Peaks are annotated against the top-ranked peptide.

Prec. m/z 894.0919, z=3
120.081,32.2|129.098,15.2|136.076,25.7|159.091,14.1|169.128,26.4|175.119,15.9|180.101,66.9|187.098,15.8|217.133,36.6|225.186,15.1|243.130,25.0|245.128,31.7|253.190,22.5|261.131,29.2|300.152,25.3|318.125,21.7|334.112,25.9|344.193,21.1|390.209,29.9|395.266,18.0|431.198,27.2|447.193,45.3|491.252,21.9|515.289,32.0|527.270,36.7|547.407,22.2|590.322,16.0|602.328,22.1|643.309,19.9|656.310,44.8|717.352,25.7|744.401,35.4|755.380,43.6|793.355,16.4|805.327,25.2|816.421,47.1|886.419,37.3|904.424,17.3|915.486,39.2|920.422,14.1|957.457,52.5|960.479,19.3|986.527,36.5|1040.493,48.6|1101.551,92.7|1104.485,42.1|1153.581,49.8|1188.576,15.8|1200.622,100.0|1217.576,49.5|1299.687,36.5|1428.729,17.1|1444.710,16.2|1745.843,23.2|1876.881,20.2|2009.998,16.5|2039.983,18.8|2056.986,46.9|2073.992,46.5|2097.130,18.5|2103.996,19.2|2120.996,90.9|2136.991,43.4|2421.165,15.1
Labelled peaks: 120.081 (imm(F)), 175.119 (y1), 187.098 (y4-NH3++), 245.128 (y2-NH3), 261.131 (b2), 390.209 (y4), 431.198 (internal-AMVE), 447.193 (b4), 527.270 (y5), 656.310 (y6), 755.380 (y7), 886.419 (y8), 957.457 (y9), 1040.493 (y10-CH4SO), 1104.485 (y10), 1153.581 (y11-CH4SO), 1217.576 (y11), 1444.710 (y13), 1745.843 (y16), 1876.881 (y17), 2056.986 (y19-CH4SO), 2120.996 (y19), 2136.991 (b19-NH3)
Ranked matches:
  IM[+15.9949]GELPFMATENIIM[+15.9949]AMVEHGASR: 0.80
  IMGELPFM[+15.9949]ATENIIM[+15.9949]AMVEHGASR: 0.15
Too few site-determining ions to place the modification firmly.

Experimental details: Proteins were cut into peptides with trypsin.